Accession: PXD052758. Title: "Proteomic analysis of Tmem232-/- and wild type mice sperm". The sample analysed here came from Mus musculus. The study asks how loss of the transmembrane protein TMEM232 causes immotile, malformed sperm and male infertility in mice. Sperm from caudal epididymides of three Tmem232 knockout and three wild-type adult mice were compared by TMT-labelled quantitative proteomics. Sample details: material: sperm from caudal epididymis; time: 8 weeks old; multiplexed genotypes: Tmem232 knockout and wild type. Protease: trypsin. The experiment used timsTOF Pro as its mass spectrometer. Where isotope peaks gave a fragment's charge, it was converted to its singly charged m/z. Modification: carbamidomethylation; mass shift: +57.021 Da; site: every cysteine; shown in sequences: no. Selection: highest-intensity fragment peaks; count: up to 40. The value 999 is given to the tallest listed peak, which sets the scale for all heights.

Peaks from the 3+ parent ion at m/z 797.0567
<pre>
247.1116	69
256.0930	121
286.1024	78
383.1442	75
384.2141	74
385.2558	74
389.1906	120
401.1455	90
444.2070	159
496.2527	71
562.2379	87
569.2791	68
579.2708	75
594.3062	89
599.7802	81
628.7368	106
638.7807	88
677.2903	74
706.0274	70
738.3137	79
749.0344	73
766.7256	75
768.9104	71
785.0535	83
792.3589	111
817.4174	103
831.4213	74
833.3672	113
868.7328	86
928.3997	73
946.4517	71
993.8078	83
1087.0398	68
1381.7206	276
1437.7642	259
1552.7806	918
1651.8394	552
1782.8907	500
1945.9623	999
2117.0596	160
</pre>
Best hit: GSEGLYMVN[+0.9840]GPPHFTESTVLPR - 0.40; alternatively something else - 0.60
Assignments:
256.09  b3-H2O
385.26  y3
444.21  b5
706.03  y19^3
738.31  b7
749.03  y20^3
817.42  y15-H2O^2
1437.76  y13
1552.78  y14
1651.84  y15
1782.89  y16
1945.96  y17